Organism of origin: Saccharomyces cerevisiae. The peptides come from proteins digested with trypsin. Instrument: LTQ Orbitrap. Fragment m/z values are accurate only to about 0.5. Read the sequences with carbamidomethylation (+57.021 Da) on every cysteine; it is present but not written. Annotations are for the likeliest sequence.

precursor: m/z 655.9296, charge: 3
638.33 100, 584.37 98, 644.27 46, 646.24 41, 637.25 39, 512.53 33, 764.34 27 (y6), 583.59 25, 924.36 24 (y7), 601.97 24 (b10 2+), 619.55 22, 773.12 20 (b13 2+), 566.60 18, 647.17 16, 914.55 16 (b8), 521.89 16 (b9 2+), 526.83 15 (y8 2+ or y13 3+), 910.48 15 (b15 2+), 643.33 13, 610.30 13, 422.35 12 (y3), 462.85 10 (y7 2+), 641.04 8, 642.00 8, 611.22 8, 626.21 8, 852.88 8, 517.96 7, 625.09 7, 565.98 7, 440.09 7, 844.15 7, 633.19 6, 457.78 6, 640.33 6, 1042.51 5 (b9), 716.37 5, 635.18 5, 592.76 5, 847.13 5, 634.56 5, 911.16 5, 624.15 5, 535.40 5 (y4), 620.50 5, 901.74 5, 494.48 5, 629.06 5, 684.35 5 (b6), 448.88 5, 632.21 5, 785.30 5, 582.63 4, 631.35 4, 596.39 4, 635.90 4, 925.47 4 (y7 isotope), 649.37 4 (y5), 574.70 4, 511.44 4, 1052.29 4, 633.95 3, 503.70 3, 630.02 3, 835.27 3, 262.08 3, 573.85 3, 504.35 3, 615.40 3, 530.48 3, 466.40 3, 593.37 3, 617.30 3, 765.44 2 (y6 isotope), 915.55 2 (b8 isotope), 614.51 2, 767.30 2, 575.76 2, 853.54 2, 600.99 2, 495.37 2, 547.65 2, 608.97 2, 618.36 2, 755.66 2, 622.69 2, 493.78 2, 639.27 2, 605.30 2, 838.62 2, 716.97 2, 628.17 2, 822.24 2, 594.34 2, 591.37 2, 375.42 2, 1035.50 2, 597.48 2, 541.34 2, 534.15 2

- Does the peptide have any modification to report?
  No, none.

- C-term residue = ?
  That is lysine (K).

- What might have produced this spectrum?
  CLDHGTTEQCDNLCDK, probability 0.99